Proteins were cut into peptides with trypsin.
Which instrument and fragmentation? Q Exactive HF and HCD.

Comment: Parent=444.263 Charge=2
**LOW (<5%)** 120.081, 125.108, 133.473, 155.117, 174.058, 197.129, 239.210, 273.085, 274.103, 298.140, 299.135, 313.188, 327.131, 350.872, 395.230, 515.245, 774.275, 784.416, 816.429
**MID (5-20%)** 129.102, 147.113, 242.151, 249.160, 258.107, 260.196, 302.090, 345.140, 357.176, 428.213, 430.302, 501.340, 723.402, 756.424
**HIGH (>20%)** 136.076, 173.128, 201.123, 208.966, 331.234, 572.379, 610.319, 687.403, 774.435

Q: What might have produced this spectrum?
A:
1. LSDAAVALK (confidence 99%)

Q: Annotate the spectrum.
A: 147.113 is y1; 260.196 is y2; 331.234 is y3; 430.302 is y4; 501.340 is y5; 572.379 is y6; 687.403 is y7; 774.435 is y8; 201.123 is b2; 129.102 is y1-H2O; 756.424 is y8-H2O; 298.140 is b3-H2O; 610.319 is b7-H2O; 723.402 is b8-H2O; 173.128 is a2; 242.151 is int AAV; 258.107 is int DAA; 274.103 is int SDA; 313.188 is int AAVA; 345.140 is int SDAA; 357.176 is int DAAV